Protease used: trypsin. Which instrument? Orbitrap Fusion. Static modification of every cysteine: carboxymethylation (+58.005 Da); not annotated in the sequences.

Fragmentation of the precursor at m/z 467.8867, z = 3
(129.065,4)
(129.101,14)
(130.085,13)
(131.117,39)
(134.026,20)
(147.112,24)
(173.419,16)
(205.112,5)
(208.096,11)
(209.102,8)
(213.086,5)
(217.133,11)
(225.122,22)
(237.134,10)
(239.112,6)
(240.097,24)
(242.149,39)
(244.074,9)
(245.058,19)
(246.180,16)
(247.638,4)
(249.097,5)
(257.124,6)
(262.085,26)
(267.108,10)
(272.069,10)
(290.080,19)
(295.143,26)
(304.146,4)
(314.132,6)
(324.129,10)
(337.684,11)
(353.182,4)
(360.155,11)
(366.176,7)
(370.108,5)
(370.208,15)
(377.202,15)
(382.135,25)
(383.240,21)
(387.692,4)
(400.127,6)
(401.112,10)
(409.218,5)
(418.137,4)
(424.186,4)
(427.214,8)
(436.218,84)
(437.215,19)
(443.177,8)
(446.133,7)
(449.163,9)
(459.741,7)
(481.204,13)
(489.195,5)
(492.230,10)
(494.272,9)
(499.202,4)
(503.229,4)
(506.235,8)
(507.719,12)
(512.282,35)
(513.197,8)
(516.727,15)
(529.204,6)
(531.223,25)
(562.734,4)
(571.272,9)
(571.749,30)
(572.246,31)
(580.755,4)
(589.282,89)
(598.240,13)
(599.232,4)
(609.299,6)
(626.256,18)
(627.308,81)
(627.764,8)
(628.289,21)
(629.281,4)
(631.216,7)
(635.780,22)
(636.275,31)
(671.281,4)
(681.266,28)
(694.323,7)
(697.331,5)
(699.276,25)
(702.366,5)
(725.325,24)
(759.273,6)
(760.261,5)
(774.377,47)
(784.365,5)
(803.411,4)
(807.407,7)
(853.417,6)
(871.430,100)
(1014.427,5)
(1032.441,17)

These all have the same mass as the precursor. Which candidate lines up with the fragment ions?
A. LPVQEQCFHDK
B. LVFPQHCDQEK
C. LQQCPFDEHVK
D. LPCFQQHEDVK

Answer: C, LQQCPFDEHVK. Matching b and y ions: 1 for A, 1 for B, 15 for C and 3 for D.

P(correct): 99%
Ion assignments:
  129.101 y1-H2O
  130.085 y1-NH3
  147.112 y1
  225.122 b2-NH3
  237.134 HV internal
  239.112 EH-CO internal
  242.149 b2
  246.180 y2
  247.638 y4-H2O^2
  249.097 EH-H2O internal
  257.124 QQ internal
  262.085 QC-CO internal
  267.108 EH internal
  290.080 QC internal
  353.182 b3-NH3
  360.155 PFD internal
  366.176 EHV internal
  370.208 b3
  382.135 DEH internal
  383.240 y3
  387.692 y6^2
  418.137 QQC internal
  427.214 y7-H2O^2
  436.218 y7^2
  481.204 DEHV internal
  489.195 PFDE internal
  494.272 y4-H2O
  503.229 a4
  507.719 y8-H2O^2
  512.282 y4
  516.727 y8^2
  529.204 FDEH internal
  531.223 b4
  571.749 y9-H2O^2
  572.246 y9-NH3^2
  580.755 y9^2
  609.299 y5-H2O
  626.256 PFDEH internal
  627.308 y5
  635.780 y10-H2O^2
  636.275 y10-NH3^2
  725.325 PFDEHV internal
  774.377 y6
  853.417 y7-H2O
  871.430 y7
  1014.427 y8-H2O
  1032.441 y8